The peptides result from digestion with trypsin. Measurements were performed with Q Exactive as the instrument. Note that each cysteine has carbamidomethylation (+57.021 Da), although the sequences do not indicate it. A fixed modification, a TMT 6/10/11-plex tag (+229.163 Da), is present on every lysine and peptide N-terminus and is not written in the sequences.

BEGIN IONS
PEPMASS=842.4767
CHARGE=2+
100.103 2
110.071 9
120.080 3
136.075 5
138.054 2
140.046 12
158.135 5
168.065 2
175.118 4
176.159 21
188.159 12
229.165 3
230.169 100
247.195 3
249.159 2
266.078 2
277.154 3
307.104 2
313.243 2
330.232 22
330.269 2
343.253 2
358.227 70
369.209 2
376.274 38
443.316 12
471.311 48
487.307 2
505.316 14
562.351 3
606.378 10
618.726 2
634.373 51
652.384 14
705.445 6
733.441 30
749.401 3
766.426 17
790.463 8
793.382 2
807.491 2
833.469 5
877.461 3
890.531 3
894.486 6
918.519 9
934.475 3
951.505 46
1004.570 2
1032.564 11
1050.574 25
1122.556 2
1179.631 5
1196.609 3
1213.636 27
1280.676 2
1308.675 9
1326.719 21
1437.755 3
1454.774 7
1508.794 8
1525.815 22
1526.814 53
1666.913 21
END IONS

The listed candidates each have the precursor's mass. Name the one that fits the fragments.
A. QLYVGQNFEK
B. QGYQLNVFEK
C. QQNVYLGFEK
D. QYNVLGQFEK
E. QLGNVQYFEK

QLYVGQNFEK, choice A. The number of matched b and y ions is 18 for A, 8 for B, 8 for C, 8 for D and 10 for E.

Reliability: 99%
Peak labels: y1 (376.274), y2 (505.316), y3 (652.384), y4 (766.426), y5 (894.486), y6 (951.505), y7 (1050.574), y8 (1213.636), y9 (1326.719), b1 (358.227), b2 (471.311), b3 (634.373), b4 (733.441), b5 (790.463), b6 (918.519), b7 (1032.564), b8 (1179.631), b9 (1308.675), y2-H2O (487.307), y4-NH3 (749.401), y5-NH3 (877.461), y6-NH3 (934.475), y8-NH3 (1196.609), a1 (330.232), a2 (443.316), a3 (606.378), a4 (705.445), a6 (890.531), a7 (1004.570), a9 (1280.676), parent-H2O++ (833.469), internal LY-CO (249.159), internal LY (277.154), Imm-F (120.080), Imm-Y (136.075), intact tag (230.169)